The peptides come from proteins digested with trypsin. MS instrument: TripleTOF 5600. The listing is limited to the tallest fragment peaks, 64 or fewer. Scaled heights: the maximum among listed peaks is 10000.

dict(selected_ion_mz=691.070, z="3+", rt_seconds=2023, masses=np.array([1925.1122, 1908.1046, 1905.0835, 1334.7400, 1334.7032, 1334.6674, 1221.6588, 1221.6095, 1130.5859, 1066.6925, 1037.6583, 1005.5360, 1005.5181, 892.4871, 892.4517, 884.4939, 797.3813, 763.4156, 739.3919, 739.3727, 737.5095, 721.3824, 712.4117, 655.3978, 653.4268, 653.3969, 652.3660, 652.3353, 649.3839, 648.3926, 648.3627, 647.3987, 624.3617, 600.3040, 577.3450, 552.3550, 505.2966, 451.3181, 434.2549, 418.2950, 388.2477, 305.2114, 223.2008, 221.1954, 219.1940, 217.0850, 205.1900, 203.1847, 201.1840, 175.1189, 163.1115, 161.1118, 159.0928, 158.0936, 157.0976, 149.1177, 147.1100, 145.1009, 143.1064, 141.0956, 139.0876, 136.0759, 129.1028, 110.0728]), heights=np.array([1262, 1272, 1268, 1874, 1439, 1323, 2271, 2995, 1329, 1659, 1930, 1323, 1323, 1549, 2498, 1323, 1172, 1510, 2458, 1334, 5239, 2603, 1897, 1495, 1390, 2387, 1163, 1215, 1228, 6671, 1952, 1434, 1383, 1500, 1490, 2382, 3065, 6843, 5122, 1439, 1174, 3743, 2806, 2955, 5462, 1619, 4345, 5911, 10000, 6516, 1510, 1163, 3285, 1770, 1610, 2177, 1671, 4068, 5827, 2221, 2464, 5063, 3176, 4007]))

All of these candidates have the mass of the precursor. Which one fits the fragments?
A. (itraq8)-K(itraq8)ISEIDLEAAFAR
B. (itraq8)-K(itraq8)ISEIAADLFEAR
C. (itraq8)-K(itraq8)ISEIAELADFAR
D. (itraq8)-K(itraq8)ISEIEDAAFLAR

Answer: D ((itraq8)-K(itraq8)ISEIEDAAFLAR).

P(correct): 99%
Fragment assignments:
mz,ion
175.1189,y1+
577.3450,y5+
648.3926,y6+
763.4156,y7+
892.4517,y8+
1005.5360,y9+
1221.6095,y11+
1334.7032,y12+
737.5095,b1+
1066.6925,b4+
712.4117,b7++
158.0936,y1-NH3+
305.2114,tag ion